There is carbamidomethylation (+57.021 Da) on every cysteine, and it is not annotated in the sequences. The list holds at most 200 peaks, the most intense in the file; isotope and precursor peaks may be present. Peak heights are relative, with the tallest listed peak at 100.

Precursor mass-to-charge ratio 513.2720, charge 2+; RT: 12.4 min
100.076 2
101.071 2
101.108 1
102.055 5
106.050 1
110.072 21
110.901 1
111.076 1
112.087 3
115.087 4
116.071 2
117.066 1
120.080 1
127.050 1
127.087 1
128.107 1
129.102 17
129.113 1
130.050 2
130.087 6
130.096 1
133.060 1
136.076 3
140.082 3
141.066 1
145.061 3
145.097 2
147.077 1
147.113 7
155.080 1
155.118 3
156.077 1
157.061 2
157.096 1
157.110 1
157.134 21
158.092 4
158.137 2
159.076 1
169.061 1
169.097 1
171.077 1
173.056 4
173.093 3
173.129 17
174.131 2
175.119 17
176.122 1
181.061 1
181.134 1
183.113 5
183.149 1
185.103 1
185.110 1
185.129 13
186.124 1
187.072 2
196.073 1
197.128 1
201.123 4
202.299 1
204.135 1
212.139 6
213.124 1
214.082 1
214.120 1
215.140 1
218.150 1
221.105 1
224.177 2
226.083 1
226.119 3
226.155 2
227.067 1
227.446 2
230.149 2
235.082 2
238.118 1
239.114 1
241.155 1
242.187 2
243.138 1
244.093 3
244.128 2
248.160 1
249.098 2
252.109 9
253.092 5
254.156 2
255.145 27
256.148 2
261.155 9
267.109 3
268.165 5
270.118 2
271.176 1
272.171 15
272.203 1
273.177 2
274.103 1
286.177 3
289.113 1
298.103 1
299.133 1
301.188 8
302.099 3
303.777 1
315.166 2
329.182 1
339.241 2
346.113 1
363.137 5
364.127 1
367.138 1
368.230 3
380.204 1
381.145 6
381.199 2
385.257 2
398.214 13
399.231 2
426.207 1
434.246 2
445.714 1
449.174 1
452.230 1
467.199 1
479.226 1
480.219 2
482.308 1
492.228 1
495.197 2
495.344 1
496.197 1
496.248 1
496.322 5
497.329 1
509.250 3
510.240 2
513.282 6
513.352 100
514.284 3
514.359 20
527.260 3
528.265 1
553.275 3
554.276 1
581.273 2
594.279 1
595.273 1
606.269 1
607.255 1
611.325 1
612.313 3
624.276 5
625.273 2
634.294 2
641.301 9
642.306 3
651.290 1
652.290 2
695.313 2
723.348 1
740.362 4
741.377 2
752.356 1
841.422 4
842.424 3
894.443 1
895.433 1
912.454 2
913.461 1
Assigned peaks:
147.113 → y(1) +K
261.155 → y(2) +N
398.214 → y(3) +H
527.260 → y(4) +E
641.301 → y(5) +N
740.362 → y(6) +V
841.422 → y(7) +T
912.454 → y(8) +A
185.129 → b(2) +LA
286.177 → b(3) +T
129.102 → y(1)-H2O
130.087 → y(1)-NH3
244.128 → y(2)-NH3
380.204 → y(3)-H2O
509.250 → y(4)-H2O
624.276 → y(5)-NH3
723.348 → y(6)-NH3
894.443 → y(8)-H2O
895.433 → y(8)-NH3
268.165 → b(3)-H2O
157.134 → a(2)
315.166 → int(TVN)
480.219 → int(VNEH)
495.197 → int(NEHN)
101.108 → imm. K
102.055 → imm. E
110.072 → imm. H
111.076 → imm. H M+1
158.137 → a(2) M+1
496.197 → int(NEHN) M+1
528.265 → y(4) M+1
642.306 → y(5) M+1
842.424 → y(7) M+1
913.461 → y(8) M+1
First choice: LATVNEHNK
Conf.: 99%
Alternative assignments: none found
Mods: none | Molecular formula: C43H72N14O15 | Backbone bonds with an ion: 8 of 8 | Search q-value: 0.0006 | Measured neutral mass: 1024.529 Da | Stretches of unproven order: none

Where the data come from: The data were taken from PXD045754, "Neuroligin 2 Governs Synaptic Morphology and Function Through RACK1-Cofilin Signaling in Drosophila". Species: Drosophila melanogaster. Pull-down of protein complexes from Drosophila adult head lysates with GFP-Trap agarose or GST antibody plus Protein A/G agarose; trypsin digestion; LC-MS/MS on Q Exactive; searched against UniProt Drosophila proteins. Sample details: extract: affinity pull-down. Enzymatic digestion was performed using trypsin. Run on Q Exactive, fragmented with HCD.